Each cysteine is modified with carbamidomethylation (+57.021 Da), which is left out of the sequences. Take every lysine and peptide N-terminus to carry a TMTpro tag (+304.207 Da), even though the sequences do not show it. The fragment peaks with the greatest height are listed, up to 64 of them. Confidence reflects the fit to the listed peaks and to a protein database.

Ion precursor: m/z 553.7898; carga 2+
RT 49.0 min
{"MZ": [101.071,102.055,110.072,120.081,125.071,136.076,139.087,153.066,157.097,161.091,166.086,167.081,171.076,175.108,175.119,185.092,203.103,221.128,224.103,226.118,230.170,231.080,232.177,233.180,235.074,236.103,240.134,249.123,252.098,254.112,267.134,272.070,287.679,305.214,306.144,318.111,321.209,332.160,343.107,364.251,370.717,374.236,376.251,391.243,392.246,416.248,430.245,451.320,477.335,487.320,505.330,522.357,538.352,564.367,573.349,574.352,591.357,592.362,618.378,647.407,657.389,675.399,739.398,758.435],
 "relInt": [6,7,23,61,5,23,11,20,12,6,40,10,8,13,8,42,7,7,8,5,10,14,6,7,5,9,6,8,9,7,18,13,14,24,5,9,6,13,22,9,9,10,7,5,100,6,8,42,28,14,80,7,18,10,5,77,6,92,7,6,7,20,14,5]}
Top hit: SISM(+15.99)TTF (0.99)
Modifications: oxidation on M4; Backbone bonds with an ion: 6 of 6; Specificity: one end was not made by the enzyme
Annotation:
imm(F) 120.081
y1 166.086
int TT-CO 175.108
int TT-H2O 185.092
int TT 203.103
int SM(+15.99) 235.074
y2-H2O 249.123
y2 267.134
intact tag 305.214
a1 364.251
b1 392.246
a2 477.335
b2-H2O 487.320
b2 505.330
a3 564.367
b3-H2O 574.352
b3 592.362
b4-CH4SO 675.399
b4 739.398

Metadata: The sample originates from Homo sapiens. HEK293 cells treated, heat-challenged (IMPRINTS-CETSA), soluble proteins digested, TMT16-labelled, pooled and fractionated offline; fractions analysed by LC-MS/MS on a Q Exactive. Experimental condition: strain: HEK293; material: cells; fraction: 8. Peptides were generated by digestion with trypsin. Instrument: Q Exactive; fragmentation: HCD.